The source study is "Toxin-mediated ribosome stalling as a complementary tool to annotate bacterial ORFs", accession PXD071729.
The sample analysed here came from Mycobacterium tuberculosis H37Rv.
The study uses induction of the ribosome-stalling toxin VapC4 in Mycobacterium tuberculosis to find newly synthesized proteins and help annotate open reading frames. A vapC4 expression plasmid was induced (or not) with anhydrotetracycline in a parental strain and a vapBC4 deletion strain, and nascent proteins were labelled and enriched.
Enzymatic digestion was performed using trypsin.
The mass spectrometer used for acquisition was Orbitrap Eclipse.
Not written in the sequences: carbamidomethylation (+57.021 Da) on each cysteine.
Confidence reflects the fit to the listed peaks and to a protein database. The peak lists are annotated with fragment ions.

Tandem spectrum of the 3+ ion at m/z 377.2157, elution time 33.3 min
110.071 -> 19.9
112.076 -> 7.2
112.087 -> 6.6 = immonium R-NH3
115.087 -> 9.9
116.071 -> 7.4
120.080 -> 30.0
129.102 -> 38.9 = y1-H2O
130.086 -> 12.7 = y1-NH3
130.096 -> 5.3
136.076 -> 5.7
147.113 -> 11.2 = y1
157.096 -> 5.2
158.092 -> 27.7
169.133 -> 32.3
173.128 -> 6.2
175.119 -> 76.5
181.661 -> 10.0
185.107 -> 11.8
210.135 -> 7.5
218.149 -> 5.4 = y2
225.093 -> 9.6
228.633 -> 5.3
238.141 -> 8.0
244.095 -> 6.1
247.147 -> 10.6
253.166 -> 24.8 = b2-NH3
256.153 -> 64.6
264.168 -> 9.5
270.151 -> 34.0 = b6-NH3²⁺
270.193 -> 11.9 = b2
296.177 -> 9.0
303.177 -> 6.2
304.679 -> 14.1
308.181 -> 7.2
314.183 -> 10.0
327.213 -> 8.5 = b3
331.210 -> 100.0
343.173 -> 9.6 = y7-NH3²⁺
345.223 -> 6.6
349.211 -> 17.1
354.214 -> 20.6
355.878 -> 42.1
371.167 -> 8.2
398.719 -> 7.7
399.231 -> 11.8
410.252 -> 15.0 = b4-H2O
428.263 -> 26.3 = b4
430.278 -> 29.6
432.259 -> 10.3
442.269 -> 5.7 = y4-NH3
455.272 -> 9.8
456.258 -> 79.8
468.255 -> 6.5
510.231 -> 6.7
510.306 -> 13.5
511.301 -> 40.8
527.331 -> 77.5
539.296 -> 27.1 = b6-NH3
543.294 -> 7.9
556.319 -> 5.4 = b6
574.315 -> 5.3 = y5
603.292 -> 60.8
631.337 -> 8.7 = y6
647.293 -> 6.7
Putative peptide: RLGTAGDQLAK - 0.99
Elemental formula: C47H84N16O16
Monoisotopic mass: 1128.6251 Da
Taxon: Mycobacterium tuberculosis
Neutral mass: 1128.625 Da
Order not shown by the fragments: R1-L2, D7-L9